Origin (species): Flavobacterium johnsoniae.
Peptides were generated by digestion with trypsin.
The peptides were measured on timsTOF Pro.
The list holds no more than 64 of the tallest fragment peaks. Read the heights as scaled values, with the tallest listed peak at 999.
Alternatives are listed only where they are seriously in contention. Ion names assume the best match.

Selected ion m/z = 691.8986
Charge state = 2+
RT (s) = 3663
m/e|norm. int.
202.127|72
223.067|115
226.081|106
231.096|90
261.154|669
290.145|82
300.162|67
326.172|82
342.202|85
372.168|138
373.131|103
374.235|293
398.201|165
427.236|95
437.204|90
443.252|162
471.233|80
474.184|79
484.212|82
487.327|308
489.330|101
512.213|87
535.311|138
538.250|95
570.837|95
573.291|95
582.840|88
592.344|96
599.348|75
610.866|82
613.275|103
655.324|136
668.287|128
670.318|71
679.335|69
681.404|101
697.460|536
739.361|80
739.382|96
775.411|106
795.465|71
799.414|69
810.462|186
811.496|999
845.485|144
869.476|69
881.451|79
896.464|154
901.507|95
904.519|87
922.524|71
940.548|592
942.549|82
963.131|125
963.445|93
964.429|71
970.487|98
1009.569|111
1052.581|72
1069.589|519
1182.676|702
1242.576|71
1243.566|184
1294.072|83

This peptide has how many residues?
Peptide length = 12 residues.

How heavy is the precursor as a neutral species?
The value is 1381.783 Da, the product of (m/z − 1.00728) and 2.

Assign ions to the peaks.
y2 = 261.154; internal-VLE = 342.202; y3 = 374.235; b4 = 443.252; y4 = 487.327; y10-H2O^2+ = 582.840; y6 = 697.460; y7 = 811.496; b8 = 896.464; y8-H2O = 922.524; y8 = 940.548; b9 = 1009.569; y9-NH3 = 1052.581; y9 = 1069.589; y10 = 1182.676

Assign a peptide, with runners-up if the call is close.
1. TVLEENPILINK (confidence 99%)

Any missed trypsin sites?
None were missed.